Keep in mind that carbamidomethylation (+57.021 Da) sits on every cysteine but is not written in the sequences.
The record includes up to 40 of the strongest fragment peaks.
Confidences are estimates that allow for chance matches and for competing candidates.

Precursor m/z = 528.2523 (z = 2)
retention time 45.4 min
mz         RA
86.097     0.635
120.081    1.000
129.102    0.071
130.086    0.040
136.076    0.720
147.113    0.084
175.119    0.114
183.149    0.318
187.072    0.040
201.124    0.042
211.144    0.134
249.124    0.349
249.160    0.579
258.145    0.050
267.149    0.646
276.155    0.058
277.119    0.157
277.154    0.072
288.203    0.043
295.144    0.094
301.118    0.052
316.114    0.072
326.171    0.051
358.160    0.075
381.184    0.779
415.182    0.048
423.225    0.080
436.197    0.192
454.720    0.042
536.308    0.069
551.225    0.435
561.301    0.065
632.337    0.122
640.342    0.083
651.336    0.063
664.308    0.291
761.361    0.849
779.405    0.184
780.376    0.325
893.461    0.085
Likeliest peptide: FFPLDTCR
Confidence in the match: near certain
Modified residues: only the fixed ones; Calculated monoisotopic mass: 1054.4906 Da; Precursor error: -0.5 ppm; Bond coverage: 6 of 7; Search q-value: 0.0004; Protein's organism: Synechocystis sp.; Measured neutral mass: 1054.490 Da
Ion assignments: 86.097 (immonium L/I) | 120.081 (immonium F) | 175.119 (y1) | 183.149 (internal PL-28) | 211.144 (internal PL) | 267.149 (a2) | 295.144 (b2) | 326.171 (internal PLD) | 381.184 (y6^2) | 436.197 (y3) | 454.720 (y7^2) | 551.225 (y4) | 664.308 (y5) | 761.361 (y6)
Apparently also in the isolation window: YIEDLFEK/2 at m/z 528.77, with 147.113 (y1) | 276.155 (y2) | 277.154 (b2) | 423.225 (y3) | 536.308 (y4) | 651.336 (y5) | 780.376 (y6) | 893.461 (y7)

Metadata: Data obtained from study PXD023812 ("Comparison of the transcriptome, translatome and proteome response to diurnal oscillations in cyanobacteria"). Biological source: Synechocystis sp. PCC 6803 substr. GT-I. Conditions of this sample: strain: PCC 6803 substrain GT-I; material: cells; medium: BG-11; setting: turbidostat photobioreactor, artificial day-night light regime, 7% CO2. Digestion was done with trypsin. Instrument: Q Exactive HF; fragmentation: HCD.